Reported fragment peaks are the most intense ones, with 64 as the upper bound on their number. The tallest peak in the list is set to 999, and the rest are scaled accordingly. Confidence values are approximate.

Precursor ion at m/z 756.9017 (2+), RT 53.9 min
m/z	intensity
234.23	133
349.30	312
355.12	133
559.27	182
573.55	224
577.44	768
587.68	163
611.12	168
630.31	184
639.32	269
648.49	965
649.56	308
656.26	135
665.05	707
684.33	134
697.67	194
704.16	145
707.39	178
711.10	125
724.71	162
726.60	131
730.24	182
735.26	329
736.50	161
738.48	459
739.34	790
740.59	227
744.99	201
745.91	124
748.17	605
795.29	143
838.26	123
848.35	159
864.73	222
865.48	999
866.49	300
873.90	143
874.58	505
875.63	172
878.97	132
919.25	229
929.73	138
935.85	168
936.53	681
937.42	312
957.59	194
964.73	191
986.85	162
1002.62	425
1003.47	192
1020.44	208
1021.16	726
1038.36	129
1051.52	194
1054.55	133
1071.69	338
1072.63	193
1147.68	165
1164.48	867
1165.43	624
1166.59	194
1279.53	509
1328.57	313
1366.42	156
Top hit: ALYYQLLADLDSK
Reliability: firm, 99%
Lower-ranked matches: -
Modifications: none | Chemical formula: C70H109N15O22 | Cleavages seen: 8 of 12 | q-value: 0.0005 | Protein match: Kinesin-like protein (Tb06.28P18.680, Q585N4) | Residues: 372-384 | Organism: Trypanosoma brucei | Precursor neutral mass: 1511.789 Da | Residues whose order the peaks leave open: A1-L2, S12-K13
Peak labels: 865.48 (b7) | 648.49 (y6) | 1164.48 (b10) | 577.44 (y5) | 665.05 (y11 2+) | 936.53 (b8) | 748.17 (precursor-H2O 2+) | 1279.53 (b11) | 874.58 (y8) | 1002.62 (y9) | 1328.57 (y11) | 937.42 (b8 M+1) | 349.30 (y3) | 649.56 (y6 M+1) | 866.49 (b7 M+1) | 639.32 (b5) | 1051.52 (b9) | 1003.47 (y9 M+1) | 630.31 (y6-H2O) | 559.27 (y5-H2O) | 875.63 (y8 M+1) | 1147.68 (b10-NH3 or y10-H2O) | 848.35 (b7-NH3) | 234.23 (y2)

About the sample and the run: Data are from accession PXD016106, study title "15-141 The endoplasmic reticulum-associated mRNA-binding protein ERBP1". The material is from Trypanosoma brucei. The study characterises the Trypanosoma brucei ER-associated mRNA-binding protein ERBP1. Proteins co-purifying with TAP-tagged ERBP1 from bloodstream-form cells were identified by LC-MS in three independent experiments, with TAP-GFP cell lines as control. Sample conditions: material: bloodstream-form cells, affinity-purified protein complexes; extract: tandem affinity purification eluate. The proteins underwent trypsin digestion. Data were collected with CID fragmentation on LTQ Orbitrap. Fragment m/z values are accurate only to about 0.5.